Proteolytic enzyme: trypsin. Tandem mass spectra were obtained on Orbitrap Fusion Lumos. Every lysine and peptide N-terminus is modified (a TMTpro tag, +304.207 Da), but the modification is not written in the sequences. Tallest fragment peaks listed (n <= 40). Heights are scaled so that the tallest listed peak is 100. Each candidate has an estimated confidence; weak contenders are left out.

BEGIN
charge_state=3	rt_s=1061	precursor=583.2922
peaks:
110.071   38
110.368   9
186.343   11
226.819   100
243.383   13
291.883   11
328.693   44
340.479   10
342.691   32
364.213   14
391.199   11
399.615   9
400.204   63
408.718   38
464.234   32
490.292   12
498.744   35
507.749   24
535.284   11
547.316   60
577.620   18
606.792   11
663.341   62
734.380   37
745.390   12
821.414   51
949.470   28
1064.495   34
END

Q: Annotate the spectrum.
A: y5 535.28, y7 +GA 663.34, y8 +A 734.38, y9 +S 821.41, y10 +Q 949.47, y11 +D 1064.50, b2 +QG 490.29, b3 +G 547.32, b4²⁺ +H 342.69, b5²⁺ +D 400.20, b6²⁺ +Q 464.23, b7²⁺ +S 507.75, b5-H2O²⁺ 391.20, b7-H2O²⁺ 498.74, p-NH3³⁺ 577.62, imm. H 110.07

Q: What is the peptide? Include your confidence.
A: QGGHDQSAGAGTTTR
Match confidence: firm

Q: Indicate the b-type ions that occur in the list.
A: b2, b3, b4, b5, b6 and b7.

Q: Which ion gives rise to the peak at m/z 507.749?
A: The peak at m/z 507.749 is the ion b7²⁺, which here means the first 7 residues (QGGHDQS), charge 2+.

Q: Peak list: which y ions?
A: y5, y7, y8, y9, y10 and y11.